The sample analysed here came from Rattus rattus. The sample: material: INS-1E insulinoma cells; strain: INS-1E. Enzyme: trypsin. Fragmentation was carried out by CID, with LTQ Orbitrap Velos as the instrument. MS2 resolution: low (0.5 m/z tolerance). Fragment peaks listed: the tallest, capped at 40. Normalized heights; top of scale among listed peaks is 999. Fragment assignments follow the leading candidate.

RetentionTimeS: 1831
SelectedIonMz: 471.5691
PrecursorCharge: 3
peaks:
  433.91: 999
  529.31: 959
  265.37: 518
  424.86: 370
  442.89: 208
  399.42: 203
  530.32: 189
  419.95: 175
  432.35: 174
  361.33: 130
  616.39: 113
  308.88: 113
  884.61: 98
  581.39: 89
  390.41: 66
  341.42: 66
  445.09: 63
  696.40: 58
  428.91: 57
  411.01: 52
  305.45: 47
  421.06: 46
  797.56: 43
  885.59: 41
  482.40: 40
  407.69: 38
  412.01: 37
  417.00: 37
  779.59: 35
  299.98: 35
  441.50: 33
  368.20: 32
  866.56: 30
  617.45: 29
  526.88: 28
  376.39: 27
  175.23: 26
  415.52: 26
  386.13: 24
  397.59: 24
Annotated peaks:
- 175.23: y_1
- 265.37: y_5^2
- 308.88: y_6^2
- 361.33: y_3
- 399.42: b_4^2
- 417.00: y_8^2
- 432.35: y_4
- 433.91: b_5-18^2
- 442.89: b_5^2
- 482.40: b_6-18^2
- 526.88: b_7^2
- 529.31: y_5
- 530.32: y_5 isotope
- 581.39: b_2
- 616.39: y_6
- 617.45: y_6 isotope
- 696.40: b_3
- 797.56: b_4
- 866.56: b_5-18
- 884.61: b_5
- 885.59: b_5 isotope
Peptide: (+304.21)-FEDTSPAGER (high, 99%)
Chemical formula: C53[13C]7H93N16[15N]O22; Calculated monoisotopic mass: 1411.6886 Da; Precursor mass error: -2.2 ppm; Share of listed intensity explained: 77%; Cleavages seen: 7 of 9; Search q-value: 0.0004; Protein match: Heat shock protein 75 kDa, mitochondrial (Trap1, Q5XHZ0); Protein positions: 566-575; Measured neutral mass: 1411.685 Da